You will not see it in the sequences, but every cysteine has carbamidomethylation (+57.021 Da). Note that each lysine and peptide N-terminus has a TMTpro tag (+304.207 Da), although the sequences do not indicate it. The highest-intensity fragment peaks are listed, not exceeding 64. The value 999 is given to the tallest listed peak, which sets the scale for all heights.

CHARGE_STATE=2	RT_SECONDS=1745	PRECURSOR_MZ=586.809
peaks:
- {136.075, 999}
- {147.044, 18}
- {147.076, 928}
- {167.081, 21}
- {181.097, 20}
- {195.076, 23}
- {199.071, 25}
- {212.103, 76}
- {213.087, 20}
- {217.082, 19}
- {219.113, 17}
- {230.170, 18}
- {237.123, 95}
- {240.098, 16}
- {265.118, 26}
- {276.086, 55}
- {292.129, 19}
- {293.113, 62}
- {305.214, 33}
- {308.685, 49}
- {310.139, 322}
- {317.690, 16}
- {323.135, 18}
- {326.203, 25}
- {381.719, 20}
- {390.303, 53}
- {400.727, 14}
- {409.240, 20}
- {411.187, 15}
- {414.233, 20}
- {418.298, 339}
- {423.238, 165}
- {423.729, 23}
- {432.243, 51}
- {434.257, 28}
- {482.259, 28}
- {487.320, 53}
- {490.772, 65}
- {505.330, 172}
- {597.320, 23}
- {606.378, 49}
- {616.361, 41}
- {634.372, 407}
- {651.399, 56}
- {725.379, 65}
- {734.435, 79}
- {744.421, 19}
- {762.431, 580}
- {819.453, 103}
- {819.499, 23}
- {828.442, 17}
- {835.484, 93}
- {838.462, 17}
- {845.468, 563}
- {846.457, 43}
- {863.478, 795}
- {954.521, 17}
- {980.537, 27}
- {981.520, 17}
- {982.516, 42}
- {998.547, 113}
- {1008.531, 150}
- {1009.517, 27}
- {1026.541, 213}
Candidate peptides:
  ISEQTYQ (confidence 99%)
Mods: only the fixed ones
Intensity explained: 84%
Cleavages seen: 6 of 6
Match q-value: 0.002
Protein: Syntaxin-binding protein 1 (Stxbp1, O08599)
Position in protein: 468-474
Precursor neutral mass: 1171.603 Da
Peaks accounted for: 136.075 immonium Y; 147.076 y1; 863.478 b5; 762.431 b4; 845.468 b5-H2O; 634.372 b3; 418.298 b1; 310.139 y2; 1026.541 b6; 505.330 b2; 1008.531 b6-H2O; 998.547 a6; 237.123 internal TY-CO; 835.484 a5; 734.435 a4; 293.113 y2-NH3; 390.303 a1; 487.320 b2-H2O; 606.378 a3; 846.457 b5-NH3; 616.361 b3-H2O; 305.214 intact tag; 1009.517 b6-NH3; 265.118 internal TY; 199.071 internal SE-H2O; 292.129 y2-H2O; 217.082 internal SE; 744.421 b4-H2O; 411.187 y3

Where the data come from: Sample from Mus musculus. The digestion used trypsin. Frag. method: HCD.